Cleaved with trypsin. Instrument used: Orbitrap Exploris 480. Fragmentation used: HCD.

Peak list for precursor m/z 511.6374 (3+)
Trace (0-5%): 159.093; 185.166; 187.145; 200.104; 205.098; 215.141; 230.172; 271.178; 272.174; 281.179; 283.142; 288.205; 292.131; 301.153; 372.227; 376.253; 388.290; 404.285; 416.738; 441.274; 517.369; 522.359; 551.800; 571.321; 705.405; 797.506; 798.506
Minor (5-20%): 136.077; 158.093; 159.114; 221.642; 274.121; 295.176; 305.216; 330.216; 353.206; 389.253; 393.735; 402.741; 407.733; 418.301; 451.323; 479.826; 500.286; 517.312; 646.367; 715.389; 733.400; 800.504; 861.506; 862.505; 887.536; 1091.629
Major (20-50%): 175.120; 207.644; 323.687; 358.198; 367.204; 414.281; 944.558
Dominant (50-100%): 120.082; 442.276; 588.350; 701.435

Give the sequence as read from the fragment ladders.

Neutral mass 1531.890 Da (precursor m/z 511.6374, 3+).

y ions read from the C-terminal end; the starting point is water plus a proton (19.018):
y1 175.120: +156.102 = R
y2 288.205: +113.085 = L/I
y3 389.253: +101.048 = T
y4 517.312: +128.059 = Q
y5 588.350: +71.038 = A
y6 701.435: +113.085 = L/I
y7 800.504: +99.069 = V
y8 887.536: +87.032 = S
y9 944.558: +57.022 = G
y10 1091.629: +147.071 = F
Remainder from the last y ion to MH+: 441.27 = H with the terminal +304.21

b ladder (N-terminus first), start = proton (1.007):
b1 442.276: +441.269 = H with the terminal +304.21
b3 646.367: +204.091 = a gap that may be F + G (this step gives no order)
b4 733.400: +87.033 = S

The match is [+304.2071]-HFGSVIAQTIR (calculated mass 1531.880 Da). The mass differences alone cannot distinguish L from I.

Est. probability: 0.99
Assigned peaks: y1 175.12; y2 288.21; y3 389.25; y4 517.31; y5 588.35; y6 701.44; y7 800.50; y8 887.54; y9 944.56; y10 1091.63; b1 442.28; b1^2 221.64; b2^2 295.18; b3 646.37; b3^2 323.69; b4 733.40; b4^2 367.20; b5^2 416.74; y1-17 158.09; y2-17 271.18; y3-17 372.23; y4-17 500.29; y5-17 571.32; b4-18 715.39; b4-18^2 358.20; b5-18^2 407.73; a1 414.28; a4 705.41; TI-28 internal 187.15; AQ internal 200.10; FG internal 205.10; TI internal 215.14; FGS-18 internal 274.12; AQT-18 internal 283.14; FGS internal 292.13; AQT internal 301.15; Imm-F 120.08; whole tag 305.22